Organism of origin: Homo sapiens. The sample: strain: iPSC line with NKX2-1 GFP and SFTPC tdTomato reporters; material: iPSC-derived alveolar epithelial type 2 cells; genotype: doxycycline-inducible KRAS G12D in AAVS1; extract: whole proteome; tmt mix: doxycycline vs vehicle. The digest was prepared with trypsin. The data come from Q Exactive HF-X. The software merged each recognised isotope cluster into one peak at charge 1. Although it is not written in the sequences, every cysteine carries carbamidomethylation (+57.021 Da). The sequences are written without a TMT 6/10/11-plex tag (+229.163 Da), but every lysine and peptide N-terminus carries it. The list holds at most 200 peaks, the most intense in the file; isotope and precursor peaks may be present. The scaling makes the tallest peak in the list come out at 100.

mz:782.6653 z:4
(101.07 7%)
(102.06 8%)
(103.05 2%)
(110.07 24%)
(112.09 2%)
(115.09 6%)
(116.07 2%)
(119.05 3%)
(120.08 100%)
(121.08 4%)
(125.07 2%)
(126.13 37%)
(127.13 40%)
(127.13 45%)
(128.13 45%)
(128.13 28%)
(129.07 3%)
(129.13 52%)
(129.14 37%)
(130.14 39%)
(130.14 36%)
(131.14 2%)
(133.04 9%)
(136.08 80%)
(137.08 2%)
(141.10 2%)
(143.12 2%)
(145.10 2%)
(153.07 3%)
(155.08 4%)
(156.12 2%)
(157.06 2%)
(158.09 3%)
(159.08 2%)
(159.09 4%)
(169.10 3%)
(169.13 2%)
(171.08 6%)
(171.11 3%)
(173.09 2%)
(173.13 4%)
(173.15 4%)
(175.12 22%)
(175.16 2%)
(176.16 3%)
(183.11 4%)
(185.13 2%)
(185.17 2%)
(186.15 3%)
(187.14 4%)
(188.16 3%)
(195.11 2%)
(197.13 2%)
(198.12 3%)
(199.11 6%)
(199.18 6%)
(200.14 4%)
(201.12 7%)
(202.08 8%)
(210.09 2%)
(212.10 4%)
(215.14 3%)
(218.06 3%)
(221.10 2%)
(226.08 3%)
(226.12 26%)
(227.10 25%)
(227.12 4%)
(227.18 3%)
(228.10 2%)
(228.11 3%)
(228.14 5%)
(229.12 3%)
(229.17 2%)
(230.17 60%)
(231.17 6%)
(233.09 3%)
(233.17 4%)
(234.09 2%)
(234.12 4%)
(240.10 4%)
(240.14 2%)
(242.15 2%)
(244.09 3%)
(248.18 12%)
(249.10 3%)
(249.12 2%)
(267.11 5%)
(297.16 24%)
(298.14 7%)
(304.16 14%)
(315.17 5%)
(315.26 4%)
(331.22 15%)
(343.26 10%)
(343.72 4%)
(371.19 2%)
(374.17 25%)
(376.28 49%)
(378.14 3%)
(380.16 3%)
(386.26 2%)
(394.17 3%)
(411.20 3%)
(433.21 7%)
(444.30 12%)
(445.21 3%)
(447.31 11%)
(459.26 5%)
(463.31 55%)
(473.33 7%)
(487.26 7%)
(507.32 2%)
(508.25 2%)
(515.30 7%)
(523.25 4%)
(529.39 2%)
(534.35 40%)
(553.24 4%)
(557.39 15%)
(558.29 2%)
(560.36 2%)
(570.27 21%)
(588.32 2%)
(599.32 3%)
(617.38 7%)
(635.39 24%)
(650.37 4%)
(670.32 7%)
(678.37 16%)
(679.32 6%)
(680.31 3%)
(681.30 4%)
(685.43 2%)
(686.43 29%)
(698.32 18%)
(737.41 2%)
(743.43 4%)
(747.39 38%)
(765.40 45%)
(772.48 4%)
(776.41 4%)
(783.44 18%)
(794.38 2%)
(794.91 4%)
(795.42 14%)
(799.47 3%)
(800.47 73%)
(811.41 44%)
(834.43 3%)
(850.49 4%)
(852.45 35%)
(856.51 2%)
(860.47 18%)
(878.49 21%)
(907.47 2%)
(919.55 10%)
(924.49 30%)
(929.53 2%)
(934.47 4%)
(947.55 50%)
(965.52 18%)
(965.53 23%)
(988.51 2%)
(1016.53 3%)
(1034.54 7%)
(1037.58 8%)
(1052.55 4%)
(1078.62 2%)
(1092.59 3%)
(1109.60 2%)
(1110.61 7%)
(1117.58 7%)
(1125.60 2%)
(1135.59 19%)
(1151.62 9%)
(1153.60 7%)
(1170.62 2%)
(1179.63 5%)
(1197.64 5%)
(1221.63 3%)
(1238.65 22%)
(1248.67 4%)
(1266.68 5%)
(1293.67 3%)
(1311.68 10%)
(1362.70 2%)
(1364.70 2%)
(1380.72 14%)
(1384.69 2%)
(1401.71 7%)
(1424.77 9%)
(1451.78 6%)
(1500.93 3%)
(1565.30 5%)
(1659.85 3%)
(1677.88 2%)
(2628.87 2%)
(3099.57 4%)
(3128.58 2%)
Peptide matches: {"TPSYSISSTLNPQAPEFILGCTASK": 0.99}
Mods: only the fixed ones; Elemental formula: C133[13C]8H225N31[15N]2O44S; Calculated mass: 3126.6313 Da; Precursor error: +0.3 ppm; Explained intensity: 64%; Cleavages seen: 19 of 24; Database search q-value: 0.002; Order not fixed by the main ion series: P2-S3, P12-A14, P15-F17
Assigned peaks: 101.07 = Q immonium, 102.06 = E immonium, 120.08 = F immonium, 121.08 = F immonium 13C, 126.13 = reporter, 127.13 = reporter, 127.13 = reporter, 128.13 = reporter, 128.13 = reporter, 129.13 = reporter, 129.14 = reporter, 130.14 = reporter, 130.14 = reporter, 131.14 = reporter, 133.04 = C(cam) immonium, 136.08 = Y immonium, 137.08 = Y immonium 13C, 141.10 = internal AP-CO, 143.12 = internal LG-CO, 145.10 = internal TA-CO, 155.08 = internal TA-H2O, 159.08 = internal AS, 169.10 = internal AP, 171.11 = internal LG, 173.09 = internal TA, 173.13 = internal SI-CO, 183.11 = internal SI-H2O, 187.14 = internal TL-CO, 197.13 = internal TL-H2O, 198.12 = internal PQ-CO, 199.11 = internal PE-CO, 199.18 = internal IL-CO, 200.14 = internal LN-CO, 201.12 = internal SI, 212.10 = internal NP, 215.14 = internal TL, 218.06 = internal GC, 226.12 = internal PQ, 227.10 = internal PE, 227.12 = internal PQ 13C, 227.18 = internal IL, 228.14 = internal LN, 230.17 = cleaved tag, 231.17 = cleaved tag 13C, 297.16 = internal PQA, 298.14 = internal APE, 331.22 = b1, 374.17 = internal PEF, 376.28 = y1, 411.20 = internal NPQA, 445.21 = internal APEF, 463.31 = y2, 487.26 = internal PEFI, 515.30 = b3, 523.25 = internal PQAPE, 534.35 = y3, 617.38 = y4-H2O, 635.39 = y4, 650.37 = a4, 670.32 = internal PQAPEF, 678.37 = b4, 737.41 = a5, 747.39 = b5-H2O, 765.40 = b5, 795.42 = y5, 834.43 = y6-H2O, 850.49 = a6, 852.45 = y6, 860.47 = b6-H2O, 878.49 = b6, 965.52 = b7, 965.53 = y7, 1034.54 = b8-H2O, 1052.55 = b8, 1078.62 = y8, 1125.60 = a9, 1135.59 = b9-H2O, 1153.60 = b9, 1248.67 = b10-H2O, 1266.68 = b10, 1362.70 = b11-H2O, 1380.72 = b11, 1451.78 = y11, 1659.85 = b14-NH3